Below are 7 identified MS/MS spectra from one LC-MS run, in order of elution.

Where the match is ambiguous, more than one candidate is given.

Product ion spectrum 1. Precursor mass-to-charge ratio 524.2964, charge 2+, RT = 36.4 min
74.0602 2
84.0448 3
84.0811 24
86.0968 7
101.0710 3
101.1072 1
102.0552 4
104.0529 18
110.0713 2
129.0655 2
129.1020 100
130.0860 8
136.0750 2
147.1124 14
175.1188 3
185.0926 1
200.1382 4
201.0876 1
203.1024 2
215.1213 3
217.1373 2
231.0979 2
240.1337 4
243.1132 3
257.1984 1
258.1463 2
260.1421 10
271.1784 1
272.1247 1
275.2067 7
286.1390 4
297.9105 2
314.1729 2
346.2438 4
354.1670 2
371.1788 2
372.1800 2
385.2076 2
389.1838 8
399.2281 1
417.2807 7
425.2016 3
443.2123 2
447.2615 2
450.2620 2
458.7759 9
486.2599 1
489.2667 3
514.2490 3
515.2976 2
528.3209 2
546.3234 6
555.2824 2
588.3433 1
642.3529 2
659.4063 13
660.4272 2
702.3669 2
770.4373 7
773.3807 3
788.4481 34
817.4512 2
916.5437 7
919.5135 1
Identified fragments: 147.11 -> y1 +K, 275.21 -> y2 +K, 346.24 -> y3 +A, 417.28 -> y4 +A, 546.32 -> y5 +E, 659.41 -> y6 +L, 788.45 -> y7 +E, 916.54 -> y8 +K, 458.78 -> y8(2+), 260.14 -> b2 +MK, 389.18 -> b3 +E, 773.38 -> b7, 129.10 -> y1-H2O, 130.09 -> y1-NH3, 257.20 -> y2-H2O, 770.44 -> y7-H2O, 450.26 -> y8-NH3(2+), 243.11 -> b2-NH3, 200.14 -> int. AK, 201.09 -> int. EA, 240.13 -> int. KE-H2O, 258.15 -> int. KE, 272.12 -> int. EAA, 314.17 -> int. LEA, 385.21 -> int. LEAA, 443.21 -> int. ELEA, 84.04 -> imm(E-H2O), 84.08 -> imm(K-NH3), 86.10 -> imm(L/I), 101.11 -> imm(K), 102.06 -> imm(E), 104.05 -> imm(M)
Putative peptide: MKELEAAKK
Probability: 99%
Alternative assignments: none
Formula: C45H82N12O14S | Theoretical neutral mass: 1046.5794 Da | Explained intensity: 83% | Backbone bonds with an ion: 8 of 8 | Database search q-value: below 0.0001

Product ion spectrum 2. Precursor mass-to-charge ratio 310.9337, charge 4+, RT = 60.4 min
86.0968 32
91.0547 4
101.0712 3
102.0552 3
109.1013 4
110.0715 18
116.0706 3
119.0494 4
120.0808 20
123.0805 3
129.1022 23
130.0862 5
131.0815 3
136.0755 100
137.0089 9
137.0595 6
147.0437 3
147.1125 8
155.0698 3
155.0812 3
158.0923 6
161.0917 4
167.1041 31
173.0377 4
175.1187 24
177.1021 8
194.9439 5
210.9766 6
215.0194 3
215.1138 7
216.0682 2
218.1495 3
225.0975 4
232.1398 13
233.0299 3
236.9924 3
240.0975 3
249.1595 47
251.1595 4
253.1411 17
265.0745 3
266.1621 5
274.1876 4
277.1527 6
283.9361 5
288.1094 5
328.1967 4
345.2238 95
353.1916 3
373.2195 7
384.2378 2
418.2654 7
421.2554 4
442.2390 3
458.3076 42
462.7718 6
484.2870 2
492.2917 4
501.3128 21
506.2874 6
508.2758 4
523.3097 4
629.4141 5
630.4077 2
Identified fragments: 147.11 -> y1 +K, 501.31 -> y4 +PTR, 251.16 -> y4(2+), 629.41 -> y5 +K, 462.77 -> y8(2+) +ASH, 506.29 -> y9(2+) +S, 129.10 -> y1-H2O, 130.09 -> y1-NH3, 484.29 -> y4-NH3, 110.07 -> imm(H)
Putative peptide: KTSASHKPTRK
Probability: 90%
Alternative assignments: none
Formula: C52H93N19O16 | Theoretical neutral mass: 1239.7048 Da | Explained intensity: 14% | Backbone bonds with an ion: 5 of 10 | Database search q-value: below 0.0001 | Species: Macaca mulatta

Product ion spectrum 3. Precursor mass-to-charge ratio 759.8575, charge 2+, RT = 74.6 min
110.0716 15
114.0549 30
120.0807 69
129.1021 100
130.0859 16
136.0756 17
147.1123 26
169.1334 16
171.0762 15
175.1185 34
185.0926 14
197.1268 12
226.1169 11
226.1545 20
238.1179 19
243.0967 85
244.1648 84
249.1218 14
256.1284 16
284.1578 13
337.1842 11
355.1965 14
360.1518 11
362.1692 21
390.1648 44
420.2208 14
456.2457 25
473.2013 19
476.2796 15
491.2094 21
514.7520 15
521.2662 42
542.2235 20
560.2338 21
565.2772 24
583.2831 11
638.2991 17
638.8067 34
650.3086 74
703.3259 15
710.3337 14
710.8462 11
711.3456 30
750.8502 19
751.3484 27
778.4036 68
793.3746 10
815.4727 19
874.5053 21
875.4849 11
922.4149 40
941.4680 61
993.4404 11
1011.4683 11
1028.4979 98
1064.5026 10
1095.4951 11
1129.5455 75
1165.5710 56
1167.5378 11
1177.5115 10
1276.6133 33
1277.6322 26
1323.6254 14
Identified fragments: 175.12 -> y1 +R, 420.22 -> y4 +ASS, 521.27 -> y5 +T, 650.31 -> y6 +E, 778.40 -> y7 +K, 941.47 -> y8 +Y, 1028.50 -> y9 +S, 514.75 -> y9(2+), 1129.55 -> y10 +T, 565.28 -> y10(2+), 1276.61 -> y11 +F, 638.81 -> y11(2+), 703.33 -> y12(2+) +E, 114.05 -> b1 +(+42.01)-A, 243.10 -> b2 +E, 390.16 -> b3 +F, 491.21 -> b4 +T, 1011.47 -> y9-NH3, 473.20 -> b4-H2O, 560.23 -> b5-H2O, 362.17 -> a3, 750.85 -> p-H2O(2+), 751.35 -> p-NH3(2+), 249.12 -> int. FT, 120.08 -> imm(F), 136.08 -> imm(Y)
Putative peptide: (+42.01)-AEFTSYKETASSR
Probability: 99%
Alternative assignments: none
Formula: C65H99N17O25 | Theoretical neutral mass: 1517.6998 Da | Explained intensity: 55% | Backbone bonds with an ion: 10 of 12 | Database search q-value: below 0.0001

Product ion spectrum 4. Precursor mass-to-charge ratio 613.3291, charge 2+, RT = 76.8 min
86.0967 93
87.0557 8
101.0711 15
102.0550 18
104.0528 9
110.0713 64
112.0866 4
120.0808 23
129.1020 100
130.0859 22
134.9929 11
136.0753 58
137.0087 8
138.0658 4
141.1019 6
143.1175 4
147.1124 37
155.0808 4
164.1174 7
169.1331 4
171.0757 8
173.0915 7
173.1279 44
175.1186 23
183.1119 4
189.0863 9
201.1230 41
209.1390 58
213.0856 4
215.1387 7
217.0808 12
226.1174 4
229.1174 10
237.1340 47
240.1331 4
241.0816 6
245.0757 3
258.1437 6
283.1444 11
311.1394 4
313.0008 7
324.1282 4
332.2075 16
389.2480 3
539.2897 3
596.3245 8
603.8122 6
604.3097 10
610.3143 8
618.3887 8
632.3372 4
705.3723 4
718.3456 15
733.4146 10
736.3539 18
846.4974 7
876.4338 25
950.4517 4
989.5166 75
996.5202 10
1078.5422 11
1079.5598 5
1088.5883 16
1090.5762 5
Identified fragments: 175.12 -> y1 +R, 876.43 -> y8, 989.52 -> y9 +I, 1088.59 -> y10 +V, 237.13 -> b2 +HV, 332.21 -> b3-H2O, 209.14 -> a2, 86.10 -> imm(L/I), 87.06 -> imm(N), 101.07 -> imm(Q), 104.05 -> imm(M), 110.07 -> imm(H), 112.09 -> imm(R-NH3)
Putative peptide: HVIGLQMGTNR
Probability: 90%
Alternative assignments: none
Formula: C51H88N18O15S | Theoretical neutral mass: 1224.6397 Da | Explained intensity: 41% | Backbone bonds with an ion: 4 of 10 | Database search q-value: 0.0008 | Species: Macaca mulatta

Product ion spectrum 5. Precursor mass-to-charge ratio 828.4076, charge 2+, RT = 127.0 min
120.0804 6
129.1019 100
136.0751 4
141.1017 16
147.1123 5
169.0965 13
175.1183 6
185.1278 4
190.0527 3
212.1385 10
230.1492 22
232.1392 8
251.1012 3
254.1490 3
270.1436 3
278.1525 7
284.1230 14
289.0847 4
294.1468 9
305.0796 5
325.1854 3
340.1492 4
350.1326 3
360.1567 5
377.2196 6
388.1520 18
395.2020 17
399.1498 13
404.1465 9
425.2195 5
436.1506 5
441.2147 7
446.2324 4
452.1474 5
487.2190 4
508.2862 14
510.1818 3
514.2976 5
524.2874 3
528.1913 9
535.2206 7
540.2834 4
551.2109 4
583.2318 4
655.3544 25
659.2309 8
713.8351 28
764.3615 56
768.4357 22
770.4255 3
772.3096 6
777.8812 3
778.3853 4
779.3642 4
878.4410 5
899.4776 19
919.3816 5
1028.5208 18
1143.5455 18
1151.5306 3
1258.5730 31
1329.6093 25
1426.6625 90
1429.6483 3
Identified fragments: 175.12 -> y1 +R, 232.14 -> y2 +G, 395.20 -> y3 +Y, 508.29 -> y4 +I, 655.35 -> y5 +F, 768.44 -> y6 +L, 899.48 -> y7 +M, 1028.52 -> y8 +E, 1143.55 -> y9 +D, 1258.57 -> y10 +D, 1329.61 -> y11 +A, 1426.66 -> y12 +P, 713.84 -> y12(2+), 777.88 -> y13(2+) +K, 230.15 -> b2 +TK, 212.14 -> b2-H2O, 141.10 -> int. PA-CO, 169.10 -> int. PA, 284.12 -> int. PAD, 399.15 -> int. PADD, 528.19 -> int. PADDE, 659.23 -> int. PADDEM, 120.08 -> imm(F), 136.08 -> imm(Y), 778.39 -> y13(2+) isotope
Putative peptide: TKPADDEMLFIYGR
Probability: 99%
Alternative assignments: none
Formula: C74H114N18O23S | Theoretical neutral mass: 1654.8025 Da | Explained intensity: 57% | Backbone bonds with an ion: 13 of 13 | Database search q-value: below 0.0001

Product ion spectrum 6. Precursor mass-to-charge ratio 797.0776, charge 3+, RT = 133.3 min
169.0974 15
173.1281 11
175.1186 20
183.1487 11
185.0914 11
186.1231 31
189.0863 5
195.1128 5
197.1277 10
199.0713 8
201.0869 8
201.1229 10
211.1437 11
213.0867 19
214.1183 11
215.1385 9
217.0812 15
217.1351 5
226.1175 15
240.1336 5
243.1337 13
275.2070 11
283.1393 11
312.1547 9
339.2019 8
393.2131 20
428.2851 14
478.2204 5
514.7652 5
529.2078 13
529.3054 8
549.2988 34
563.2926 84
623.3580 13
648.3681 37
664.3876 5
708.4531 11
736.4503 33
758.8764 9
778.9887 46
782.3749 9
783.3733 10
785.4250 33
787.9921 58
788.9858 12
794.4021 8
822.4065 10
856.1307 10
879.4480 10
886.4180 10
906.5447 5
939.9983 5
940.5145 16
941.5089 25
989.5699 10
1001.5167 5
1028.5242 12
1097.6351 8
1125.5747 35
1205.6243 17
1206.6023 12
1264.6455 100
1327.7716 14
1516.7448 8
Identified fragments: 175.12 -> y1 +R, 549.30 -> y5, 648.37 -> y6 +V, 785.43 -> y7 +H, 393.21 -> y7(2+), 1028.52 -> y9 +GW, 514.77 -> y9(2+), 1125.57 -> y10 +P, 563.29 -> y10(2+), 623.36 -> b6, 736.45 -> b7 +L, 1264.65 -> b12, 708.45 -> a7, 169.10 -> int. PA, 173.13 -> int. VT-CO, 183.15 -> int. LP-CO, 185.09 -> int. DP-CO, 201.12 -> int. VT, 211.14 -> int. LP, 213.09 -> int. DP, 283.14 -> int. PGQ, 339.20 -> int. QLP, 478.22 -> int. PGWH, 529.21 -> int. PGQMD
Putative peptide: GRPALQLPGQMDPGWHVSSVTR
Probability: 90%
Alternative assignments: none
Formula: C104H165N33O30S | Theoretical neutral mass: 2388.2121 Da | Explained intensity: 53% | Backbone bonds with an ion: 8 of 21 | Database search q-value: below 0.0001

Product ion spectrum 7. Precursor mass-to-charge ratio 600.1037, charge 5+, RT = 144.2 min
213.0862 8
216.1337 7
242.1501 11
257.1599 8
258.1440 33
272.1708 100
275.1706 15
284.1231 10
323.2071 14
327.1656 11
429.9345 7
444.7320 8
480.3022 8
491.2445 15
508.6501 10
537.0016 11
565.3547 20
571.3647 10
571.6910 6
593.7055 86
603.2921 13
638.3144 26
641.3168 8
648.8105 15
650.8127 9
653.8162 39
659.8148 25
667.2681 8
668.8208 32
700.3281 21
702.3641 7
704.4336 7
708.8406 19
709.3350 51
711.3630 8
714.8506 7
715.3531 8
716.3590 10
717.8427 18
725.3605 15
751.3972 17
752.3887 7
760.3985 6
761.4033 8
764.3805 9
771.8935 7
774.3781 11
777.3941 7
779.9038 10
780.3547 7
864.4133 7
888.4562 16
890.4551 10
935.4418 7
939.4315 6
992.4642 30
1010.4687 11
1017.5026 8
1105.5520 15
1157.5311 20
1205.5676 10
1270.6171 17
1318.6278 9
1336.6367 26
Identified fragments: 275.17 -> y2 +QK, 491.24 -> y4 +SE, 638.31 -> y5 +F, 751.40 -> y6 +I, 888.46 -> y7 +H, 444.73 -> y7(2+), 1017.50 -> y8 +E, 1205.57 -> y10 +ST, 603.29 -> y10(2+), 653.82 -> y11(2+) +T, 717.84 -> y12(2+) +Q, 1336.64 -> b13, 668.82 -> b13(2+), 725.36 -> b14(2+) +I, 257.16 -> y2-H2O, 258.14 -> y2-NH3, 708.84 -> y12-H2O(2+), 709.34 -> y12-NH3(2+), 327.17 -> b3-H2O, 1318.63 -> b13-H2O, 659.81 -> b13-H2O(2+), 716.36 -> b14-H2O(2+), 216.13 -> int. SK, 242.15 -> int. IQ, 284.12 -> int. PAD, 323.21 -> int. KPP
Putative peptide: ESKPPKPADEEAGIIQTSTEHIFSEQK
Probability: 90%
Alternative assignments: none
Formula: C130H206N34O47 | Theoretical neutral mass: 2995.4775 Da | Explained intensity: 45% | Backbone bonds with an ion: 11 of 26 | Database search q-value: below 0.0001

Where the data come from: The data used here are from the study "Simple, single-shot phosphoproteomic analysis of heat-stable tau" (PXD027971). Species listed for the study: Macaca mulatta and Rattus norvegicus. Recorded for this sample: material: dorsolateral prefrontal cortex; time: 25.3 years of age; age group: aged; extract: heat-stable fraction, total lysate (unenriched). Protease: trypsin. What were the spectra measured on? Q Exactive.